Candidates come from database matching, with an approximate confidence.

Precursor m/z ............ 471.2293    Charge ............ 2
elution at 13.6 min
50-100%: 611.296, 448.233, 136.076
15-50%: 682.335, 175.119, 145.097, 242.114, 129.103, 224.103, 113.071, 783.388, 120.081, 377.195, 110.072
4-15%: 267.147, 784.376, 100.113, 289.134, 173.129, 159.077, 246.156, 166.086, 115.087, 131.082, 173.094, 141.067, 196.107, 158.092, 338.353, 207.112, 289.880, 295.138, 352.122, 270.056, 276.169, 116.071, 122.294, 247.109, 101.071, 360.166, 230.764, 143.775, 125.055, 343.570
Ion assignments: 175.119 = y_1+ | 377.195 = y_3+ | 448.233 = y_4+ | 611.296 = y_5+ | 682.335 = y_6+ | 783.388 = y_7+ | 159.077 = b_2+ | 158.092 = y_1-NH3+ | 289.134 = y_2-NH3+ | 360.166 = y_3-NH3+ | 141.067 = b_2-H2O+ | 242.114 = b_3-H2O+ | 131.082 = a_2+ | 145.097 = int. TA-CO | 173.094 = int. TA | 136.076 = imm. Y
Call: GTTAYAAMR - almost certain, 99%
Elemental formula: C39H64N12O13S | Monoisotopic mass: 940.4437 Da | Explained intensity: 58% | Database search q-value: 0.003 | Precursor neutral mass: 940.444 Da

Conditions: Enzyme used for proteolysis: trypsin. Instrument: Q Exactive HF, HCD.